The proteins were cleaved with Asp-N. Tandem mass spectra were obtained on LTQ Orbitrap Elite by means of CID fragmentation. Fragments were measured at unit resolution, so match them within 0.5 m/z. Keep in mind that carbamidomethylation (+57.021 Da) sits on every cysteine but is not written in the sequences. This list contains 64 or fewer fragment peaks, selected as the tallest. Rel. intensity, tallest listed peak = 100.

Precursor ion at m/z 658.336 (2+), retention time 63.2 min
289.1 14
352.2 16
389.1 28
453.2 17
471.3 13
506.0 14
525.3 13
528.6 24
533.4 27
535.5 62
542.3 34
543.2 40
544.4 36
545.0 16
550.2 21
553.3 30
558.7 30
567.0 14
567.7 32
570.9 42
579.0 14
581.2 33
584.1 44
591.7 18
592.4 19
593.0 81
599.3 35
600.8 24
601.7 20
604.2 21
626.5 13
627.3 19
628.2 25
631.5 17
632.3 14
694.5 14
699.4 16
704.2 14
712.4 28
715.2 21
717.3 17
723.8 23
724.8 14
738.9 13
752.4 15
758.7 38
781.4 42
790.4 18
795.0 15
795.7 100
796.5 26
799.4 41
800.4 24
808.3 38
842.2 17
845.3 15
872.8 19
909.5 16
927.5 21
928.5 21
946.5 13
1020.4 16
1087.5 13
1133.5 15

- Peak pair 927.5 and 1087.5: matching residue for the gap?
  A difference of 160.0 is observed; it matches cysteine (C) with carbamidomethylation, residue mass 160.0.

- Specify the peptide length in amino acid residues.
  The peptide has 12 residues.

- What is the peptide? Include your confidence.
  DLCKSLGATHTL
Probability: 99%

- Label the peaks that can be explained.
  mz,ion
593.0,b11++
799.4,y8+
599.3,y6+
542.3,y5+
389.1,b3+
712.4,y7+
600.8,y11++
800.4,y8+ 13C
928.5,b9-H2O+
604.2,b5+
927.5,y9+
717.3,b6+
909.5,y9-H2O+
699.4,b6-H2O+
352.2,y3-H2O+
845.3,b8+
471.3,y4+
946.5,b9+
1087.5,y10+

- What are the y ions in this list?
  y4, y5, y6, y7, y8, y9, y10 and y11.